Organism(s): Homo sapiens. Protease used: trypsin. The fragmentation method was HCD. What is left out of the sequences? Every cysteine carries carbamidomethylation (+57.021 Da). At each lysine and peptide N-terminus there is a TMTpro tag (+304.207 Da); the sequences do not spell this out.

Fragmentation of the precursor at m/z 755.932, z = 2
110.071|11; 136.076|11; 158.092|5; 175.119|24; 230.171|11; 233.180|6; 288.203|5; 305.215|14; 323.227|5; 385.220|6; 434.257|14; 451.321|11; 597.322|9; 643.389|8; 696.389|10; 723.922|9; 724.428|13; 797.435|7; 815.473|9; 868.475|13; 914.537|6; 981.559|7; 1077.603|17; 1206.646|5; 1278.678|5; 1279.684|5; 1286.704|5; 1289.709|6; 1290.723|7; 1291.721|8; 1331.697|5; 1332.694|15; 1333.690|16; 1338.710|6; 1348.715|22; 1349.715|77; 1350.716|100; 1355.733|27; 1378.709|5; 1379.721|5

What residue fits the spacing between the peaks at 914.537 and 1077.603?
A difference of 163.066 is observed; it matches tyrosine (Y), residue mass 163.063.

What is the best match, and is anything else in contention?
EYVTALQNLR [very high]

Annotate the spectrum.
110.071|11 [?]; 136.076|11 [immonium Y]; 158.092|5 [y1-NH3]; 175.119|24 [y1]; 230.171|11 [?]; 233.180|6 [?]; 288.203|5 [y2]; 305.215|14 [intact tag]; 323.227|5 [?]; 385.220|6 [y3-NH3]; 434.257|14 [b1]; 451.321|11 [?]; 597.322|9 [b2]; 643.389|8 [y5]; 696.389|10 [b3]; 723.922|9 [?]; 724.428|13 [?]; 797.435|7 [b4]; 815.473|9 [y7]; 868.475|13 [b5]; 914.537|6 [y8]; 981.559|7 [b6]; 1077.603|17 [y9]; 1206.646|5 [?]; 1278.678|5 [?]; 1279.684|5 [?]; 1286.704|5 [?]; 1289.709|6 [?]; 1290.723|7 [?]; 1291.721|8 [?]; 1331.697|5 [?]; 1332.694|15 [?]; 1333.690|16 [?]; 1338.710|6 [?]; 1348.715|22 [?]; 1349.715|77 [?]; 1350.716|100 [?]; 1355.733|27 [?]; 1378.709|5 [?]; 1379.721|5 [?]

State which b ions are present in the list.
b1, b2, b3, b4, b5 and b6.